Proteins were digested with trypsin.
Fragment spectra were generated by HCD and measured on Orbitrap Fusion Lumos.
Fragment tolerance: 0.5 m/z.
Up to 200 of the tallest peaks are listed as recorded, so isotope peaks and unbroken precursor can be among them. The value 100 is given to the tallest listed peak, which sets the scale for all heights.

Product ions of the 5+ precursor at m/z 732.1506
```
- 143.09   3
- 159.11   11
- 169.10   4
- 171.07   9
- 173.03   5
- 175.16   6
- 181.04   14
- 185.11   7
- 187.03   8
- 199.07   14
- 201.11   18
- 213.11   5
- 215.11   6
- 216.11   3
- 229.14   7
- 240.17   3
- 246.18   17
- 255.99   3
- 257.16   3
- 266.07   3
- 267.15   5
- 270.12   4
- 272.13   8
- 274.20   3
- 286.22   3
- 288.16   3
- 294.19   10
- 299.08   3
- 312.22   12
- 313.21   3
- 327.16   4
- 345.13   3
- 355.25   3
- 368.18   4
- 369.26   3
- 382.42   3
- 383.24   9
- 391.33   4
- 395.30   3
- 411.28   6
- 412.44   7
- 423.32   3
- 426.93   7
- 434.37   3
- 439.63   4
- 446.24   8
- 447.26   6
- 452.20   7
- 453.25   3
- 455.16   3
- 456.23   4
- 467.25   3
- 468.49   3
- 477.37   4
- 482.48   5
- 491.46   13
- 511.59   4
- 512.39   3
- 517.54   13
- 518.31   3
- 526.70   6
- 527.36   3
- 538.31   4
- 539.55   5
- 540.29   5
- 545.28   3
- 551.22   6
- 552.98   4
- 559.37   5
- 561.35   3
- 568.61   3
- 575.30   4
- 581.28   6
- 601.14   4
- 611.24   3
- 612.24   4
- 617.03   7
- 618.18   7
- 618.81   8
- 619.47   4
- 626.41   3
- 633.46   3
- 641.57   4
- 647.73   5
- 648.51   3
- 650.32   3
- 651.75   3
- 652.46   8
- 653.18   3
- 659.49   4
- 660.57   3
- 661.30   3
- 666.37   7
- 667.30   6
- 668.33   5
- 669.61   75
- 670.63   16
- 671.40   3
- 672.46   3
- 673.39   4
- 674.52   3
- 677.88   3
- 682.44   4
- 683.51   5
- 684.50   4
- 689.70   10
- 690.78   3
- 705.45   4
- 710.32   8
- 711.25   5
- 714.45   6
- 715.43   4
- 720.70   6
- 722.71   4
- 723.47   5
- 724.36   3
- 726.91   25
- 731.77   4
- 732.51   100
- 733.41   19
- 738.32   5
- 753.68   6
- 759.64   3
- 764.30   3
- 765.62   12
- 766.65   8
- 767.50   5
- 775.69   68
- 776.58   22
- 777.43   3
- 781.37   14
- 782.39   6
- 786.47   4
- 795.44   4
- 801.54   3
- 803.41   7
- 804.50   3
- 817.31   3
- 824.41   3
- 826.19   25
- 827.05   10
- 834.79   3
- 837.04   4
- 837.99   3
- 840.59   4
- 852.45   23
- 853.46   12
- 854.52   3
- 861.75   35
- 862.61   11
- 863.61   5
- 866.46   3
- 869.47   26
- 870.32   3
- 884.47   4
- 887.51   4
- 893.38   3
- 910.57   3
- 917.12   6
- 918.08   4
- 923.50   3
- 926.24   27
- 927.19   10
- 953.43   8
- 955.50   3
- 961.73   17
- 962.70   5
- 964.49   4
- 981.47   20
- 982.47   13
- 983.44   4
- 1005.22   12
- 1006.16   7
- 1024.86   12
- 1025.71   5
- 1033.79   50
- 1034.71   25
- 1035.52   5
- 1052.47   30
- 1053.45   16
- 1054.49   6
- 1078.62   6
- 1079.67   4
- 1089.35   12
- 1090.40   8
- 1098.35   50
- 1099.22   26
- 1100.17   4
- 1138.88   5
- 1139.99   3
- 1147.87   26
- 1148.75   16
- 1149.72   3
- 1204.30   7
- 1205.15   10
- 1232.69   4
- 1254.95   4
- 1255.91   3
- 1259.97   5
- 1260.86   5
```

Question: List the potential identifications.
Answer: WQHEEAAEAPTLVEGSAEATPDHRNEELLAEAR
Confidence: 0.99

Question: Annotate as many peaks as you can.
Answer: 159.11 -> immonium W, 175.16 -> y1, 229.14 -> y2-NH3, 246.18 -> y2, 426.93 -> b7 2+, 446.24 -> y4, 452.20 -> b3, 453.25 -> b3 M+1, 491.46 -> b8 2+, 559.37 -> y5, 581.28 -> b4, 669.61 -> y11 2+, 672.46 -> y6, 689.70 -> y19 3+, 710.32 -> b5, 711.25 -> b5 M+1, 726.91 -> y12 2+, 775.69 -> y13 2+, 781.37 -> b6, 782.39 -> b6 M+1, 801.54 -> y7, 803.41 -> y22 3+, 826.19 -> y14 2+, 852.45 -> b7, 853.46 -> b7 M+1, 861.75 -> y15 2+, 869.47 -> y24 3+, 926.24 -> y16 2+, 961.73 -> y17 2+, 981.47 -> b8, 982.47 -> b8 M+1, 1005.22 -> y18 2+, 1033.79 -> y19 2+ or b28 3+, 1052.47 -> b9, 1053.45 -> b9 M+1, 1098.35 -> y20 2+, 1147.87 -> y21 2+, 1204.30 -> y22 2+

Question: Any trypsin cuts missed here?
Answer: Yes, 1; the enzyme did not cut after R24.